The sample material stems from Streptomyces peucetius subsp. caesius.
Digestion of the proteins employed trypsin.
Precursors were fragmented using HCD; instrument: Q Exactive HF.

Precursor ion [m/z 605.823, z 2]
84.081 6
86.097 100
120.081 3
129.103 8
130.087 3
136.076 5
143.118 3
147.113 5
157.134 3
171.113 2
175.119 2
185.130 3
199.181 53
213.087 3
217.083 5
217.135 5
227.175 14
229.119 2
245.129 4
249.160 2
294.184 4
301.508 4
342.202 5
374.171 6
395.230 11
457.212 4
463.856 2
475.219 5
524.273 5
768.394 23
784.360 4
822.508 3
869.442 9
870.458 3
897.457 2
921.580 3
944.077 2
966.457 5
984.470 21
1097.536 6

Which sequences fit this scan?
ILDTPFETFK
Conf.: firm

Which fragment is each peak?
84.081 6 imm. K-NH3
86.097 100 imm. L/I
120.081 3 imm. F
129.103 8 y1-H2O
130.087 3 y1-NH3
136.076 5 n/a
143.118 3 n/a
147.113 5 y1
157.134 3 n/a
171.113 2 n/a
175.119 2 n/a
185.130 3 n/a
199.181 53 a2
213.087 3 n/a
217.083 5 internal-DT
217.135 5 internal-PF-CO
227.175 14 b2
229.119 2 internal-LD
245.129 4 internal-PF
249.160 2 n/a
294.184 4 y2
301.508 4 n/a
342.202 5 b3
374.171 6 internal-PFE
395.230 11 y3
457.212 4 n/a
463.856 2 n/a
475.219 5 internal-TPFE
524.273 5 y4
768.394 23 y6
784.360 4 n/a
822.508 3 n/a
869.442 9 y7
870.458 3 n/a
897.457 2 n/a
921.580 3 n/a
944.077 2 n/a
966.457 5 y8-H2O
984.470 21 y8
1097.536 6 n/a